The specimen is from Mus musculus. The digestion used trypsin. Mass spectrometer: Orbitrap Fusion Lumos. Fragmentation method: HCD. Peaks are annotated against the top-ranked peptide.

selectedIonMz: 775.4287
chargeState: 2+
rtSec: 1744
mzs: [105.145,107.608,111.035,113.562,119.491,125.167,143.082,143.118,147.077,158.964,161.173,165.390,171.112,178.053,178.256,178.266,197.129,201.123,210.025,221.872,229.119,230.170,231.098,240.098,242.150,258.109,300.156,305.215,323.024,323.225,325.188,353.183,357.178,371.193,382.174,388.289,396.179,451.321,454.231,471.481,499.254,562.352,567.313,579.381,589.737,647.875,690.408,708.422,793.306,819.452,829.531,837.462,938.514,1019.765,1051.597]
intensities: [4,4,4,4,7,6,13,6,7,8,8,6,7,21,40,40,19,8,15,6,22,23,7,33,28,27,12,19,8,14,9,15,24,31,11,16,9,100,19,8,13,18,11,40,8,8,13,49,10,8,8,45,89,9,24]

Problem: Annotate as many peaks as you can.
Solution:
143.08	b2
143.12	int AV-CO
171.11	int AV
201.12	int VE-CO
229.12	int VE
231.10	int TE
240.10	int EQ-H2O
242.15	b3
258.11	int EQ
300.16	int AVE
305.22	tag ion
353.18	b4-H2O
357.18	int VEQ
371.19	b4
451.32	y1
499.25	b5
562.35	y2-NH3
579.38	y2
690.41	y3-H2O
708.42	y3
819.45	y4-H2O
837.46	y4
938.51	y5
1051.60	y6

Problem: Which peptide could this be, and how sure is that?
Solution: AAVEQLTEEQK(tmtpro) 99%

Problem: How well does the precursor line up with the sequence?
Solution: The theoretical value, m/z 775.4233, yields a relative error of +7.0 ppm.